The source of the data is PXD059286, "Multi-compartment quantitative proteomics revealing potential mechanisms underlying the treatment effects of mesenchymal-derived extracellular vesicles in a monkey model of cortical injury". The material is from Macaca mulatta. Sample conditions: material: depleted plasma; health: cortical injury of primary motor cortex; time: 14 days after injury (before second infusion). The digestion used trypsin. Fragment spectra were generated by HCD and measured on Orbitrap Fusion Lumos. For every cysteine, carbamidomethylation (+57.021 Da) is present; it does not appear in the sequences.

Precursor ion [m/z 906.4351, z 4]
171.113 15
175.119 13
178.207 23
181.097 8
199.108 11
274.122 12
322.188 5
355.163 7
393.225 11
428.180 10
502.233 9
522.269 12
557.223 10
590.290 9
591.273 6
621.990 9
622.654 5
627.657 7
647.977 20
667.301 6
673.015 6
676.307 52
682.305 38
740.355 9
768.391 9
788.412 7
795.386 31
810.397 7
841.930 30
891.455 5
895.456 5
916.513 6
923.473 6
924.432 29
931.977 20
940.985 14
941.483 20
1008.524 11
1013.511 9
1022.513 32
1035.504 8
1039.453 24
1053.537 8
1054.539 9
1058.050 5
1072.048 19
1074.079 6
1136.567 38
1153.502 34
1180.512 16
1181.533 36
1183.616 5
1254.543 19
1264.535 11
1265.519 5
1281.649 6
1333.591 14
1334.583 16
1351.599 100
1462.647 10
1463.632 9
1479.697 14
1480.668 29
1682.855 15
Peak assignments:
| m/z | ion |
|---|---|
| 175.119 | y1 +R |
| 322.188 | y2 +F |
| 393.225 | y3 +A |
| 522.269 | y4 +E |
| 682.305 | y5 +C |
| 795.386 | y6 +I |
| 924.432 | y7 +E |
| 1039.453 | y8 +D |
| 1153.502 | y9 +N |
| 1254.543 | y10 +T |
| 1351.599 | y11 +P |
| 676.307 | y11 2+ |
| 788.412 | b7 |
| 916.513 | b8 +K |
| 768.391 | b13 2+ |
| 1682.855 | b14 +F |
| 841.930 | b14 2+ |
| 940.985 | b16 2+ +PT |
| 627.657 | b16 3+ |
| 1022.513 | b17 2+ +Y |
| 1072.048 | b18 2+ +V |
| 1136.567 | b19 2+ +E |
| 1333.591 | y11-H2O |
| 1334.583 | y11-NH3 |
| 667.301 | y11-H2O 2+ |
| 1462.647 | y12-H2O |
| 931.977 | b16-H2O 2+ |
| 1013.511 | b17-H2O 2+ |
| 171.113 | int PT-CO |
| 181.097 | int PT-H2O |
| 199.108 | int PT |
| 274.122 | int LC |
| 355.163 | int PQE |
| 428.180 | int PTND |
| 502.233 | int PQEF |
| 557.223 | int PTNDE |
| 941.483 | b16 2+ M+1 |
Rank 1: KLCMAALKHQPQEFPTYVEPTNDEICEAFR
Conf.: near certain
Modifications: only the fixed ones; Chemical formula: C159H244N42O49S3; Error: +1.6 ppm; Share of listed intensity explained: 71%; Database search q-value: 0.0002; Observed mass: 3621.711 Da; Order not fixed by the main ion series: K1-L7, H9-E13, P15-T16